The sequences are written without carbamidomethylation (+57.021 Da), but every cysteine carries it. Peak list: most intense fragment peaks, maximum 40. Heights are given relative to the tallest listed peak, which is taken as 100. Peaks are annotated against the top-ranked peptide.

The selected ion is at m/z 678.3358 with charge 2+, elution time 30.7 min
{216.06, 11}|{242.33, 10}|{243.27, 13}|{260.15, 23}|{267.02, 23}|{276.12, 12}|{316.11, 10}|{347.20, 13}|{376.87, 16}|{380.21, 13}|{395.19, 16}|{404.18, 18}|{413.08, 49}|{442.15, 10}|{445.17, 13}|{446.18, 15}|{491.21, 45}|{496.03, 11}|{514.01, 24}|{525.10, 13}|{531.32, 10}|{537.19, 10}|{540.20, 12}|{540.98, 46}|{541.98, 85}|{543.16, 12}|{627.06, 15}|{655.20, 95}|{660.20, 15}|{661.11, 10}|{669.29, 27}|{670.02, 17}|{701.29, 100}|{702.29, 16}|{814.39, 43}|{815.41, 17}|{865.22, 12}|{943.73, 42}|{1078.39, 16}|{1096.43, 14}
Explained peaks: y2 +IK 260.15 | y3 +S 347.20 | y4 +G 404.18 | y5 +S 491.21 | y7 +PI 701.29 | y8 +L 814.39 | y9 +E 943.73 | y10²⁺ +H 540.98 | b2 +CD 276.12 | b3 +H 413.08 | b4 +E 541.98 | b5 +L 655.20 | b7 +PI 865.22 | b10 +SGS 1096.43 | b3-H2O 395.19 | b4-NH3 525.10 | b10-H2O 1078.39 | precursor-H2O²⁺ 669.29 | b4+i 543.16 | y7+i 702.29 | y8+i 815.41
Best hit: CDHELPISGSIK (secure)
Modified residues: only the fixed ones | Formula: C57H94N16O20S | Calculated monoisotopic mass: 1354.6551 Da | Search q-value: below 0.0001 | Neutral mass: 1354.657 Da

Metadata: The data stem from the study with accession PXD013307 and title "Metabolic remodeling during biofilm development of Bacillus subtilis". Derived from Bacillus subtilis subsp. subtilis NCIB 3610 = ATCC 6051 = DSM 10. Time-resolved study of metabolic remodeling during pellicle biofilm development in Bacillus subtilis, combining metabolomics, transcriptomics and proteomics. Biofilm cells were sampled at time points from 8 to 32 hours of growth; these runs are proteomic analyses of late biofilm time points. The sample: strain: NCIB 3610; material: pellicle biofilm cells; time: 32 h. Digestion of the proteins employed trypsin. The fragments were produced by HCD. Fragments were measured at unit resolution, so match them within 0.5 m/z.